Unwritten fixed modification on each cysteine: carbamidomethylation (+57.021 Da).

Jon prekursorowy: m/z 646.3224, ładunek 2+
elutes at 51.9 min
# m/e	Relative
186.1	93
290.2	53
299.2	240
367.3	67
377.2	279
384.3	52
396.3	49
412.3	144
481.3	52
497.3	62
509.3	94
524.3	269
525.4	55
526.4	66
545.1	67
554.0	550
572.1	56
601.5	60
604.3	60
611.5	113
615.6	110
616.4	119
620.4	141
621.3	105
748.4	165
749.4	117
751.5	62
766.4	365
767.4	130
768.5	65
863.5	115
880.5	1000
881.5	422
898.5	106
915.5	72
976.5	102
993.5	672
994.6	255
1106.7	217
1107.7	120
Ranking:
1) GQILNQNFSDR (prob. 0.99)
PTMs: none; Mass error: -1.1 ppm; Matched intensity: 81%; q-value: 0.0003; Protein: DUF2779 domain-containing protein (mhp423, Q600N2); Residues: 418-428; Protein's organism: Mesomycoplasma hyopneumoniae
Interpreted peaks: b(2)+ at 186.1, y(2)+ at 290.2, b(3)+ at 299.2, y(3)+ at 377.2, a(4)+ at 384.3, b(4)+ at 412.3, y(8)++ at 497.3, b(5)-NH3+ at 509.3, y(4)+ at 524.3, y(4)+ iso1 at 525.4, b(5)+ at 526.4, y(9)++ at 554.0, y(6)-H2O+ at 748.4, b(7)-NH3+ at 751.5, y(6)+ at 766.4, y(6)+ iso1 at 767.4, y(7)+ at 880.5, y(7)+ iso1 at 881.5, b(8)-NH3+ at 898.5, b(8)+ at 915.5, y(8)-NH3+ at 976.5, y(8)+ at 993.5, y(8)+ iso1 at 994.6, y(9)+ at 1106.7, y(9)+ iso1 at 1107.7

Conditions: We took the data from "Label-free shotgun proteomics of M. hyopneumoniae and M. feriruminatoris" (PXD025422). Species in the dataset: Mesomycoplasma hyopneumoniae 232 and Mycoplasma feriruminatoris. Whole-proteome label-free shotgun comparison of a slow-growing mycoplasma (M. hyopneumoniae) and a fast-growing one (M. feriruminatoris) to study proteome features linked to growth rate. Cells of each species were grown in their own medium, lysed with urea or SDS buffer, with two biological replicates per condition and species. Experimental condition: strain: 232; material: cells; medium: Hayflick medium without glucose with 0.5% sodium pyruvate; time: 48 h growth. Digestion of the proteins employed trypsin. For these measurements the instrument was LTQ Orbitrap Velos and fragmentation was done by CID. Fragment masses are of low resolution, good to about 0.5 m/z.